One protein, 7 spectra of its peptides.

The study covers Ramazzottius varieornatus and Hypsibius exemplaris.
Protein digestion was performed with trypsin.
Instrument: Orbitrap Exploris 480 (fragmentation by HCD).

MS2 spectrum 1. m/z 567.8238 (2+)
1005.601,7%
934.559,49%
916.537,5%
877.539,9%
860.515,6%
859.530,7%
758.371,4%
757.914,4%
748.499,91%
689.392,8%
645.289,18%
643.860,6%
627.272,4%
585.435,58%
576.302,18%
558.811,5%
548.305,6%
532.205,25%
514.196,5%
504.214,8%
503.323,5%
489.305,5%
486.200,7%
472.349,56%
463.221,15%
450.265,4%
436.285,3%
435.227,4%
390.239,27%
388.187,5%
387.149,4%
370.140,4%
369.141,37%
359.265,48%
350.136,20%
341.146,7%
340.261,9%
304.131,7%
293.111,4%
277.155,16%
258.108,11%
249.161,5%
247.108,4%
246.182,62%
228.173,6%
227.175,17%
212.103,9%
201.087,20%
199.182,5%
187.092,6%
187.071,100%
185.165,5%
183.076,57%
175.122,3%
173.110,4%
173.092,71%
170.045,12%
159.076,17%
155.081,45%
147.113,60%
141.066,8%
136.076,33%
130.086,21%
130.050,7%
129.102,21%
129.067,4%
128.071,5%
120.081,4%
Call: EAGEYLLIVK, very strong
Peak labels:
internal AG: 129.067
y1-18: 129.102
y1-17: 130.086
Y immonium: 136.076
y1: 147.113
internal GE-28: 159.076
a2: 173.092
b2-18: 183.076
internal GE: 187.071
internal LL-28: 199.182
b2: 201.087
internal LL: 227.175
y2-18: 228.173
y2: 246.182
internal YL-28: 249.161
b3: 258.108
internal YL: 277.155
internal EY: 293.111
internal LLI: 340.261
internal GEY: 350.136
y3: 359.265
b4-18: 369.141
b4: 387.149
internal YLL: 390.239
internal GEYL: 463.221
y4: 472.349
internal YLLI: 503.323
b5-18: 532.205
p-18^2: 558.811
y5: 585.435
b6-18: 645.289
y6: 748.499
b7-18: 758.371
y7-18: 859.530
y7-17: 860.515
y7: 877.539
y8: 934.559
y9: 1005.601

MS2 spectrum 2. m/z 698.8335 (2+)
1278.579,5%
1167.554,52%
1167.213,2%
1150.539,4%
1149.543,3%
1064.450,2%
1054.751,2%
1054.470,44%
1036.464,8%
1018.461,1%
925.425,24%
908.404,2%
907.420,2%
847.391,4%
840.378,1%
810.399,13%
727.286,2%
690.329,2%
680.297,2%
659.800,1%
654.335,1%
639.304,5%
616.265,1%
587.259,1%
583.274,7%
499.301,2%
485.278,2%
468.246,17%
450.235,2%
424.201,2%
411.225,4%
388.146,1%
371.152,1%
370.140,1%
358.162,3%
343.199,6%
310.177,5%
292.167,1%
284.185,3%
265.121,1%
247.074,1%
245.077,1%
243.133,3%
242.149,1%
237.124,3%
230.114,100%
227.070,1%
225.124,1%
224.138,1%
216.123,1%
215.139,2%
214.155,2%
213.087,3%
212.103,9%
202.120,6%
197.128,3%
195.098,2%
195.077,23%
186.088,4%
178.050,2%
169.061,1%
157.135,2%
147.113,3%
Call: TQIEDLNDGTYK, very strong
Peak labels:
y1: 147.113
a2: 202.120
b2-18: 212.103
b2-17: 213.087
internal QI-28: 214.155
internal IE-28: 215.139
internal IE-18: 225.124
b2: 230.114
internal TY-28: 237.124
internal QI: 242.149
internal IE: 243.133
internal ED: 245.077
internal TY: 265.121
y2-18: 292.167
y2: 310.177
b3: 343.199
internal IED: 358.162
internal NDGT: 388.146
y3: 411.225
y4-18: 450.235
y4: 468.246
y5: 583.274
y11-18^2: 639.304
y6-17: 680.297
p-17^2: 690.329
y7: 810.399
y8-18: 907.420
y8-17: 908.404
y8: 925.425
y9-18: 1036.464
y9: 1054.470
y10-18: 1149.543
y10-17: 1150.539
y10: 1167.554
y11-17: 1278.579

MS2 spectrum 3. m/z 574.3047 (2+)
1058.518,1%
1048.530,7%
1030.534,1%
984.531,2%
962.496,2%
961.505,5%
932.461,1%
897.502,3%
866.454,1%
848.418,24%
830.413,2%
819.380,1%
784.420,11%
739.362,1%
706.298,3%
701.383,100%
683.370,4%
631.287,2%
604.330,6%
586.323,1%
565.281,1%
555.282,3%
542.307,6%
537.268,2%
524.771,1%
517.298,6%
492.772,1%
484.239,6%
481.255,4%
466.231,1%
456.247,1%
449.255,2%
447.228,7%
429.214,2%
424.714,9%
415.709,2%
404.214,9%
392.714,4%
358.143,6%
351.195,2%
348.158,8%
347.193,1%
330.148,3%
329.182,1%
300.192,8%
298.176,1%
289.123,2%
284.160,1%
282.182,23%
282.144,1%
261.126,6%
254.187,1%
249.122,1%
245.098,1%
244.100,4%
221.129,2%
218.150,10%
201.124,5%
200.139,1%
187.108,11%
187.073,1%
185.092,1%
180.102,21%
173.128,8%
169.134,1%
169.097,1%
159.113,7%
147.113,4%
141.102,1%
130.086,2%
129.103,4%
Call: VSIM(+15.99)PSIGEAK, very strong
Peak labels:
y1-18: 129.103
y1-17: 130.086
y1: 147.113
a2: 159.113
b2-18: 169.097
internal PS: 185.092
internal GE: 187.073
b2: 187.108
y2-18: 200.139
y2-17: 201.124
y2: 218.150
internal IM(+15.99): 261.126
b3-18: 282.182
internal PSI: 298.176
b3: 300.192
y3-18: 329.182
internal SIM(+15.99)-18: 330.148
y3: 347.193
internal SIM(+15.99): 348.158
y7^2: 351.195
y8-64^2: 392.714
y4: 404.214
y8-18^2: 415.709
y8^2: 424.714
b4-18: 429.214
b4: 447.228
y9-64^2: 449.255
y9^2: 481.255
internal PSIGE: 484.239
y10-64^2: 492.772
y5: 517.298
y10^2: 524.771
p-64^2: 542.307
internal PSIGEA: 555.282
y6-18: 586.323
y6: 604.330
y7-18: 683.370
y7: 701.383
y8-64: 784.420
y8-18: 830.413
y8: 848.418
y9-64: 897.502
y9: 961.505
y10-64: 984.531
y10: 1048.530

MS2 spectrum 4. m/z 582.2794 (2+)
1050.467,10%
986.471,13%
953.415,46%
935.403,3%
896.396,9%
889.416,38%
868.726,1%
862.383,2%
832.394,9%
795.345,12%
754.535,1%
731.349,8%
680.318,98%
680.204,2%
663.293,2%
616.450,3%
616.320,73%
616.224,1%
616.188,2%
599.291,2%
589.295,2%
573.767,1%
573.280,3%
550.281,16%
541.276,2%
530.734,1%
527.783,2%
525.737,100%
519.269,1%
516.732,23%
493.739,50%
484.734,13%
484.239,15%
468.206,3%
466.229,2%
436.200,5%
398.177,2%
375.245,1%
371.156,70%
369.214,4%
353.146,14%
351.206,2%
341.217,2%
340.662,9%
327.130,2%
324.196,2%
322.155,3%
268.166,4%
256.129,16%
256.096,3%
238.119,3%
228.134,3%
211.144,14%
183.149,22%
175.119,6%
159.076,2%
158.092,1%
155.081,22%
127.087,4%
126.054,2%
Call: LPGTDPFNM(+15.99)R, very strong
Peak labels:
internal PG-28: 127.087
internal PG: 155.081
y1-17: 158.092
internal GT: 159.076
y1: 175.119
a2: 183.149
b2: 211.144
internal PGT-18: 238.119
internal PGT: 256.129
b3: 268.166
y2: 322.155
y5^2: 340.662
a4: 341.217
b4-18: 351.206
b4: 369.214
internal PGTD: 371.156
y6^2: 398.177
y3: 436.200
b5-18: 466.229
y8-18^2: 468.206
b5: 484.239
y9-64^2: 493.739
y9-18^2: 516.732
y4-64: 519.269
y9^2: 525.737
p-64^2: 550.281
p-18^2: 573.280
p-17^2: 573.767
y5-64: 616.320
y5-17: 663.293
y5: 680.318
y6-64: 731.349
y6: 795.345
y7-64: 832.394
y8-64: 889.416
y7: 896.396
y8-18: 935.403
y8: 953.415
y9-64: 986.471
y9: 1050.467

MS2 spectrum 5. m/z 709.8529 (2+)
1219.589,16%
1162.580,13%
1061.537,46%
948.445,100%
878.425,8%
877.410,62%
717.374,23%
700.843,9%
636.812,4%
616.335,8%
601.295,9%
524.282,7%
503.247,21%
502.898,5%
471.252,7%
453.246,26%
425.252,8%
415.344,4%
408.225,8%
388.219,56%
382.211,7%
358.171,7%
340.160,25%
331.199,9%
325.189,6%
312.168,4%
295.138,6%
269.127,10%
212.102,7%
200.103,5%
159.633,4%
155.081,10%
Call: AGAGTLAC(+57.02)TIDGPSK, very strong
Peak labels:
internal GP: 155.081
b3: 200.103
y3: 331.199
b5-18: 340.160
b5: 358.171
y4: 388.219
b6-18: 453.246
b6: 471.252
y5: 503.247
b7-18: 524.282
y12-18^2: 601.295
y6: 616.335
y13-18^2: 636.812
p-18^2: 700.843
y7: 717.374
y8: 877.410
y9: 948.445
y10: 1061.537
y11: 1162.580
y12: 1219.589

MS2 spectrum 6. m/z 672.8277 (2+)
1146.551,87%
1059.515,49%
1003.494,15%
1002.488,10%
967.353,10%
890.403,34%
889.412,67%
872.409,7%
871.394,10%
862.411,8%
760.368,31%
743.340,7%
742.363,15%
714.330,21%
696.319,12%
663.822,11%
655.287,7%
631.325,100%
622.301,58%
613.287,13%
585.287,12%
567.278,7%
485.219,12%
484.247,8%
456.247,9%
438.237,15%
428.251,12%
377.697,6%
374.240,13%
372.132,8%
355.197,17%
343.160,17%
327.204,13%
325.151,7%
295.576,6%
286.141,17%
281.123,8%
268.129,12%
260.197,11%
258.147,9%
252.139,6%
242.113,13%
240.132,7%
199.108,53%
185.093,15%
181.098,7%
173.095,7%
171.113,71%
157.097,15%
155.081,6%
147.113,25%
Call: TPSGLEEPC(+57.02)NLK, very strong
Peak labels:
y1: 147.113
internal PS-28: 157.097
a2: 171.113
b2-18: 181.098
internal PS: 185.093
b2: 199.108
internal PSG: 242.113
a3: 258.147
y2: 260.197
b3-18: 268.129
b3: 286.141
b4-18: 325.151
b4: 343.160
internal PSGL: 355.197
internal PC(+57.02)N: 372.132
y3: 374.240
a5: 428.251
b5-18: 438.237
b5: 456.247
internal PC(+57.02)NL: 485.219
b6-18: 567.278
b6: 585.287
internal PSGLEE: 613.287
y11^2: 622.301
y5: 631.325
p-18^2: 663.822
b7-18: 696.319
b7: 714.330
y6-18: 742.363
y6-17: 743.340
y6: 760.368
y7-18: 871.394
y7: 889.412
y8: 1002.488
y9: 1059.515
y10: 1146.551

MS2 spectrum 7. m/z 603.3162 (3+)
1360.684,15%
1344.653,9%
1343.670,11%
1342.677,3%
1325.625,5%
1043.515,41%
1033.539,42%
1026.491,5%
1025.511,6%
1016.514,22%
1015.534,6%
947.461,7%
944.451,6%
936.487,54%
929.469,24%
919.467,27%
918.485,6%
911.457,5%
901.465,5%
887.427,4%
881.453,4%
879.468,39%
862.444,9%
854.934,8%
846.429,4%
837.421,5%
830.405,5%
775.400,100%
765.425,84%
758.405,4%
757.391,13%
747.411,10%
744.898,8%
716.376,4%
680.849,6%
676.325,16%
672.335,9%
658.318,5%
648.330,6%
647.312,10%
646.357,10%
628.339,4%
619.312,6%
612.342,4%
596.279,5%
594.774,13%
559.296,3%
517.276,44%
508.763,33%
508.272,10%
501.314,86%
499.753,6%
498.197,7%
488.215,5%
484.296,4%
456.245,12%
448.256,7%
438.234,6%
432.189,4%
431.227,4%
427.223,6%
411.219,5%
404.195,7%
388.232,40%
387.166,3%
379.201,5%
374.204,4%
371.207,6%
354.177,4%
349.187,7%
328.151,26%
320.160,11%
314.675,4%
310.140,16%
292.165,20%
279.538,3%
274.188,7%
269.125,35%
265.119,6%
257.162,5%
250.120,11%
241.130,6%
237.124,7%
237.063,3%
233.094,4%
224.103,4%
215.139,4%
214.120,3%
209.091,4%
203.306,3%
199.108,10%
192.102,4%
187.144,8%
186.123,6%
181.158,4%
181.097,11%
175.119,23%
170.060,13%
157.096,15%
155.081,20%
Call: VGYKPTEPGNYTLNVR, very strong
Peak labels:
internal PG: 155.081
b2: 157.096
y1: 175.119
internal PT-18: 181.097
internal NV-28: 186.123
internal TL-28: 187.144
internal PT: 199.108
internal NV: 214.120
internal TL: 215.139
internal YT-28: 237.124
y2-17: 257.162
internal YT: 265.119
internal PGN: 269.125
y2: 274.188
a3: 292.165
internal PTE-18: 310.140
b6-18^2: 314.675
b3: 320.160
internal PTE: 328.151
internal GYK: 349.187
y3-17: 371.207
b7-18^2: 379.201
y3: 388.232
b4-17: 431.227
internal PGNY: 432.189
b4: 448.256
internal KPTE: 456.245
y4: 501.314
y9-18^2: 508.272
y9-17^2: 508.763
y9^2: 517.276
b6-18: 628.339
b6: 646.357
y12-17^2: 672.335
y12^2: 680.849
y13^2: 744.898
y6-18: 747.411
b7-18: 757.391
y6: 765.425
b7: 775.400
y15-17^2: 846.429
y15^2: 854.934
y7-17: 862.444
y7: 879.468
b9-18: 911.457
y8-18: 918.485
y8-17: 919.467
b9: 929.469
y8: 936.487
y9-18: 1015.534
y9-17: 1016.514
b10-18: 1025.511
b10-17: 1026.491
y9: 1033.539
b10: 1043.515
y12-18: 1342.677
y12-17: 1343.670
y12: 1360.684

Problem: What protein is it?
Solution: Calponin-homology (CH) domain-containing protein (RvY_05566-1, A0A1D1UVH0, Ramazzottius varieornatus).